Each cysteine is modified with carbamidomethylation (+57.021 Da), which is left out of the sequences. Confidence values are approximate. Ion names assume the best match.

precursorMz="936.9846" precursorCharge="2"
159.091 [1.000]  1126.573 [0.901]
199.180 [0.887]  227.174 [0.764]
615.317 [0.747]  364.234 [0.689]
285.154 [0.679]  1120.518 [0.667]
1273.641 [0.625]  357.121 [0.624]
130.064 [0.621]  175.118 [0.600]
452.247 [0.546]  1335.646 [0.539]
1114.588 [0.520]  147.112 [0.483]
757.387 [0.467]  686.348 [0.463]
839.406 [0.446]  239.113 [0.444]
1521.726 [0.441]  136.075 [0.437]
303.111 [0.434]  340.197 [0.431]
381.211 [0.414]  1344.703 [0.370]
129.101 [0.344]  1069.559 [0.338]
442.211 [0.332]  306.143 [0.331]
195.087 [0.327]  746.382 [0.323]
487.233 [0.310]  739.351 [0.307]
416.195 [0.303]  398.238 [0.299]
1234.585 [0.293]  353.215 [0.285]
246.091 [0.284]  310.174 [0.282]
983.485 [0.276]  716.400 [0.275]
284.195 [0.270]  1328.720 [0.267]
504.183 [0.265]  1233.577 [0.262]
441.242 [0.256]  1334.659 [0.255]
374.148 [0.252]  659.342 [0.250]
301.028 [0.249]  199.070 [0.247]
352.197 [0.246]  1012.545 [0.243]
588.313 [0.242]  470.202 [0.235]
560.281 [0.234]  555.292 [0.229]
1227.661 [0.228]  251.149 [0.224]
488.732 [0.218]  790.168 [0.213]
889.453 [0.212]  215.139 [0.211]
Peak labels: y1-H2O+ = 129.101, imm. Y = 136.075, y1+ = 147.112, a2+ = 199.180, b2+ = 227.174, b3+ = 284.195, LGN internal = 285.154, GNM internal = 303.111, AAY internal = 306.143, y2+ = 310.174, GNMA internal = 374.148, y3+ = 381.211, b4+ = 398.238, LGNM internal = 416.195, y4+ = 452.247, y5+ = 615.317, y6+ = 686.348, y7+ = 757.387, y10+ = 1012.545, y11+ = 1069.559, y12+ = 1126.573, y13+ = 1273.641, y14+ = 1344.703
Possible peptides: {"ILGNMAFGGGVVAAYAAYK": "very high"}
Modifications: none | Intensity explained: 43% | Bonds covered: 15 of 18 | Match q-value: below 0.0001 | Protein's organism: Nitrospira moscoviensis | Neutral mass: 1871.955 Da | Order taken from the database: G10-V12

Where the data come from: The sample originates from Nitrospira moscoviensis. Sample conditions: run type: fraction series; strain: M-1; genome: NZ_CP011801.1; material: cells; medium: NOB mineral salts medium with nitrite; setting: membrane bioreactor, steady state; extract: soluble protein fraction, high pH reversed-phase fractionated; fraction: high pH fraction 8. Protease for the digest: trypsin. Mass spectrometer: Q Exactive.